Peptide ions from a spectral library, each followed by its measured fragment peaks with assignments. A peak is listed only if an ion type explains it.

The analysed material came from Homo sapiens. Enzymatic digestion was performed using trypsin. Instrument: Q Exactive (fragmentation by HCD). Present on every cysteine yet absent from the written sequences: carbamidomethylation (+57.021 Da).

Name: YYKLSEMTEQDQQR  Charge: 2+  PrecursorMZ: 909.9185
136.076 [143] (immonium Y)
175.119 [57] (y1)
242.185 [20] (internal KL)
292.165 [104] (internal YK)
299.139 [279] (a2)
303.178 [31] (y2)
327.134 [82] (b2)
431.236 [164] (y3)
455.229 [70] (b3)
458.260 [18] (internal KLSE)
540.316 [18] (a4)
546.261 [59] (y4)
550.301 [97] (b4-H2O)
568.312 [322] (b4)
637.333 [17] (b5-H2O)
655.343 [55] (b5)
657.294 [18] (y5-NH3)
674.320 [111] (y5)
737.851 [49] (y12-H2O++)
738.345 [59] (y12-NH3++)
746.855 [387] (y12++)
784.390 [41] (b6)
803.362 [118] (y6)
819.383 [24] (y13-H2O++)
828.386 [85] (y13++)
900.914 [94] (parent-H2O++)
904.409 [256] (y7)
915.426 [34] (b7)
1016.476 [21] (b8)
1035.450 [335] (y8)
1145.513 [18] (b9)
1146.490 [25] (y9-H2O)
1164.493 [286] (y9)
1233.513 [50] (y10-H2O)
1234.498 [34] (y10-NH3)
1251.525 [999] (y10)
1256.553 [10] (b10-NH3)
1346.607 [39] (y11-H2O)
1364.610 [638] (y11)
1388.605 [31] (b11)
1492.702 [124] (y12)
ID confidence: high, 99%

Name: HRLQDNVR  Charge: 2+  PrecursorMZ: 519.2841
101.071 [221] (immonium Q)
110.071 [409] (immonium H)
158.092 [81] (y1-NH3)
175.119 [576] (y1)
257.161 [385] (y2-NH3)
277.141 [243] (b2-NH3)
294.167 [158] (b2)
382.693 [223] (b6++)
388.230 [783] (y3)
432.227 [85] (b7++)
450.754 [110] (y7++)
510.278 [114] (parent-H2O++)
510.770 [999] (parent-NH3++)
631.316 [101] (y5)
633.311 [71] (b5-NH3)
650.335 [808] (b5)
744.398 [664] (y6)
764.377 [219] (b6)
835.453 [243] (a7)
863.445 [185] (b7)
883.472 [217] (y7-NH3)
ID confidence: high, 99%